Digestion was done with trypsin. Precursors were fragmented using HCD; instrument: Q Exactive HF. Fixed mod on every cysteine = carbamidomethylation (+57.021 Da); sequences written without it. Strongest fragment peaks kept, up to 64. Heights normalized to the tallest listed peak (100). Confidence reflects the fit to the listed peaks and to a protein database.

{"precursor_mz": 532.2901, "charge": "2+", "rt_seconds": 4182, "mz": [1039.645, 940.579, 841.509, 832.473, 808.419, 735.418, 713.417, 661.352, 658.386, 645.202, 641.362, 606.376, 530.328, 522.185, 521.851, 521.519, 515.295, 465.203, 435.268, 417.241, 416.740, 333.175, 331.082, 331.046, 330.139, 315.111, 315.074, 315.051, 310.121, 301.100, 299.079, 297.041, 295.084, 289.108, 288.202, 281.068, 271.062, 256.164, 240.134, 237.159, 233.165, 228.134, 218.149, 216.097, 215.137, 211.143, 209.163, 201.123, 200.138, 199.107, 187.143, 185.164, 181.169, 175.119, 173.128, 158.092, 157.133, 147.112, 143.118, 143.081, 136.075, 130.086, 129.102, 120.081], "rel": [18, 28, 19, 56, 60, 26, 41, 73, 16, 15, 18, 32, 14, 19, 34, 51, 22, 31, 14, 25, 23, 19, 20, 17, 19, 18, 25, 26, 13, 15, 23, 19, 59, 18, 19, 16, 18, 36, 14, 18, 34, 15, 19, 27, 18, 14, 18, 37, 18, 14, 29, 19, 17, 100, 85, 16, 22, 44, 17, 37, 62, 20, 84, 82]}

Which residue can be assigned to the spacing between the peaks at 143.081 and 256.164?
The separation is 113.083, consistent with leucine or isoleucine (L/I) at residue mass 113.084.

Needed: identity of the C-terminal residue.
Lysine, K.

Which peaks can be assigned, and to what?
y1-18 (129.102) | immonium F (120.081) | y7 (661.352) | y8 (808.419) | y1 (147.112) | y2-17 (201.123) | b2 (143.081) | b3 (256.164) | y1-17 (130.086) | y3 (333.175) | y2 (218.149) | y2-18 (200.138)

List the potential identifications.
AALFGSLADAK
ID confidence: firm

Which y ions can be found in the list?
y1, y2, y3, y7 and y8.